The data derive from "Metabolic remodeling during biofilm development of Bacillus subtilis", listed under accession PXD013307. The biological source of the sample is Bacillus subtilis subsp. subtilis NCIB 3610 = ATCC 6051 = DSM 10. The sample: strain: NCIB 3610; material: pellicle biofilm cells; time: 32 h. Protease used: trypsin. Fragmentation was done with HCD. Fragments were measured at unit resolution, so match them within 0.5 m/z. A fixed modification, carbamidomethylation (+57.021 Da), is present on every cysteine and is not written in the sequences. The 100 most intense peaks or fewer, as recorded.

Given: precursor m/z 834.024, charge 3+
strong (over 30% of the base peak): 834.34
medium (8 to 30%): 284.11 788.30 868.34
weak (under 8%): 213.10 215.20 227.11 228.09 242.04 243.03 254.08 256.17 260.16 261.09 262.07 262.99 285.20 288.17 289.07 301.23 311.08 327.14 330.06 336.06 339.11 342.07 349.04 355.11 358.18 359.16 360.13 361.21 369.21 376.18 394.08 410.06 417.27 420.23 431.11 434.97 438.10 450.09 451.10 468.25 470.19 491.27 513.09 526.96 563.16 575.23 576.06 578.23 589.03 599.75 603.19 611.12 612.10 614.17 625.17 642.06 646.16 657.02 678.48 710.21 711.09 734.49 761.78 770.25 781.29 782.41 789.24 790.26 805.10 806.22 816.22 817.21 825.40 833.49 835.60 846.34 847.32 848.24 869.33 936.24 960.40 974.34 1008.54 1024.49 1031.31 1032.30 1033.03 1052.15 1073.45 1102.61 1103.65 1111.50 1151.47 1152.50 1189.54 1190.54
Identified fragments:
213.10 b2
342.07 b3
369.21 y3
513.09 b5
611.12 y5
642.06 b6
710.21 y6
711.09 y6 13C
781.29 y7
782.41 y7 13C
805.10 b7
817.21 b14^2
868.34 y8
869.33 y8 13C
936.24 b8
1031.31 y9
1032.30 y9 13C
1102.61 y10
1103.65 y10 13C
1189.54 y11
1190.54 y11 13C
Top candidate: DPEGNEYMDM(ox)LSAYSAVNQGHR (prob. 70%) / DPEGNEYM(ox)DMLSAYSAVNQGHR (prob. 30%)
Positional isomers that this scan does not fully resolve.
From protein: Ornithine aminotransferase (rocD, P38021)
Location: 39-60
Taxon: Bacillus subtilis